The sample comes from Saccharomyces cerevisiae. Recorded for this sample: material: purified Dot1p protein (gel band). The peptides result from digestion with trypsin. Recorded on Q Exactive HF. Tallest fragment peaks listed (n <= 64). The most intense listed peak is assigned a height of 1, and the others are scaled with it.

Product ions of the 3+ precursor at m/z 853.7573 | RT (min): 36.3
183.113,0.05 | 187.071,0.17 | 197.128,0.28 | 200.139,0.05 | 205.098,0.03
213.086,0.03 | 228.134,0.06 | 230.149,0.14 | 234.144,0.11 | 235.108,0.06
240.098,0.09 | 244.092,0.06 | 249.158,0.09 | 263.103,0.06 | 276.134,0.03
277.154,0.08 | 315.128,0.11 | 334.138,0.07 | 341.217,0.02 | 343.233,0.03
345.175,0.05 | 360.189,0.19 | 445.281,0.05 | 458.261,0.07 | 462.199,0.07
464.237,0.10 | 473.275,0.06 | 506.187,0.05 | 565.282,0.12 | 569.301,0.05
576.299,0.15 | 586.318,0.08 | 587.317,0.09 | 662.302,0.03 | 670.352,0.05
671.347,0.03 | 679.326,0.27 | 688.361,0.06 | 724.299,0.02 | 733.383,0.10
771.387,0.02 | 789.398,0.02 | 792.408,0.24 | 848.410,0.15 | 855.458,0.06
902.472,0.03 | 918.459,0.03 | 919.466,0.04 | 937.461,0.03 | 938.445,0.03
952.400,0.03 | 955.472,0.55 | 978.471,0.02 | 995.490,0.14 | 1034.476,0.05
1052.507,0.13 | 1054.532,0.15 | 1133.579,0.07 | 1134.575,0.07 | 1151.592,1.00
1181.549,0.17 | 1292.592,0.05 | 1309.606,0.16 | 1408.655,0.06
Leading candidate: TKIDQFDFGEQVPVYLNTTESK, near certain, 99%
Molecular formula: C115H175N27O39; Calculated monoisotopic mass: 2558.2540 Da; Backbone bonds with an ion: 18 of 21; Species: Saccharomyces cerevisiae; Observed mass: 2558.250 Da
Assigned peaks:
183.113,0.05 (unknown) | 187.071,0.17 (int. GE) | 197.128,0.28 (int. VP) | 200.139,0.05 (int. QV-CO) | 205.098,0.03 (int. FG)
213.086,0.03 (unknown) | 228.134,0.06 (int. QV) | 230.149,0.14 (b2) | 234.144,0.11 (y2) | 235.108,0.06 (int. FD-CO)
240.098,0.09 (unknown) | 244.092,0.06 (int. DQ) | 249.158,0.09 (int. YL-CO) | 263.103,0.06 (int. FD) | 276.134,0.03 (int. QF)
277.154,0.08 (int. YL) | 315.128,0.11 (int. GEQ) | 334.138,0.07 (int. FGE) | 341.217,0.02 (unknown) | 343.233,0.03 (b3)
345.175,0.05 (y3-H2O) | 360.189,0.19 (int. PVY) | 445.281,0.05 (unknown) | 458.261,0.07 (b4) | 462.199,0.07 (int. FGEQ)
464.237,0.10 (y4) | 473.275,0.06 (int. PVYL) | 506.187,0.05 (int. DQFD) | 565.282,0.12 (y5) | 569.301,0.05 (unknown)
576.299,0.15 (y10++) | 586.318,0.08 (b5) | 587.317,0.09 (int. PVYLN) | 662.302,0.03 (y6-NH3) | 670.352,0.05 (unknown)
671.347,0.03 (unknown) | 679.326,0.27 (y6) | 688.361,0.06 (int. PVYLNT) | 724.299,0.02 (unknown) | 733.383,0.10 (b6)
771.387,0.02 (unknown) | 789.398,0.02 (unknown) | 792.408,0.24 (y7) | 848.410,0.15 (b7) | 855.458,0.06 (unknown)
902.472,0.03 (unknown) | 918.459,0.03 (unknown) | 919.466,0.04 (unknown) | 937.461,0.03 (y8-H2O) | 938.445,0.03 (y8-NH3)
952.400,0.03 (unknown) | 955.472,0.55 (y8) | 978.471,0.02 (unknown) | 995.490,0.14 (b8) | 1034.476,0.05 (b9-H2O)
1052.507,0.13 (b9) | 1054.532,0.15 (y9) | 1133.579,0.07 (y10-H2O) | 1134.575,0.07 (y10-NH3) | 1151.592,1.00 (y10)
1181.549,0.17 (b10) | 1292.592,0.05 (b11-NH3) | 1309.606,0.16 (b11) | 1408.655,0.06 (b12)